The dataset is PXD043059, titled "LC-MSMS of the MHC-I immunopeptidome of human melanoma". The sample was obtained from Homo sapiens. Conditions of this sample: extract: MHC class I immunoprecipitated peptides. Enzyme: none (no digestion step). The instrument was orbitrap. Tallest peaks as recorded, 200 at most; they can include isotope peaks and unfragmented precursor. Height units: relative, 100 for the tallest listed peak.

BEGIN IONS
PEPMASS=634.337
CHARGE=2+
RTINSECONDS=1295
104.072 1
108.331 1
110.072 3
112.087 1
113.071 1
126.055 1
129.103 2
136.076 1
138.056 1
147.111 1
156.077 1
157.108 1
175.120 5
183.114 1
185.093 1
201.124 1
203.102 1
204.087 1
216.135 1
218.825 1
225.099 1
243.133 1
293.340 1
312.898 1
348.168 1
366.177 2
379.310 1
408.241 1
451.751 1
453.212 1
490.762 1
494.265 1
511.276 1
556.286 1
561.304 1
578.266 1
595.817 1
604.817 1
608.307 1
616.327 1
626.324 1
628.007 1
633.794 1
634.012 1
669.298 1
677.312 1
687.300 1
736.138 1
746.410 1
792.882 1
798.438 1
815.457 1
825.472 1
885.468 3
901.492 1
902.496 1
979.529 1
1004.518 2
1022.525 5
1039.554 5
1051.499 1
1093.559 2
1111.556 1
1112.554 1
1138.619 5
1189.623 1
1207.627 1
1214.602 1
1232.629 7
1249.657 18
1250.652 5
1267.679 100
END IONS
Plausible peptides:
1. EVHSSFIHRR (probable)
PTMs: none; Elemental formula: C55H86N20O15; Cleavages seen: 5 of 9; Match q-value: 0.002; From protein: Bone morphogenetic protein 7 (BMP7, P18075); Protein positions: 36-45; Species: Homo sapiens
What each peak is:
- imm(H), 110.072
- imm(R-NH3), 112.087
- y1-H2O, 157.108
- y1, 175.120
- a2, 201.124
- b3-H2O, 348.168
- b3, 366.177
- y6(2+), 408.241
- y7(2+), 451.751
- b4, 453.212
- y8-H2O(2+), 511.276
- y9-NH3(2+), 561.304
- b6-H2O, 669.298
- y6-NH3, 798.438
- y6, 815.457
- y7-NH3, 885.468
- y7, 902.496
- y8-NH3, 1022.525
- y8, 1039.554
- b9, 1093.559
- y9, 1138.619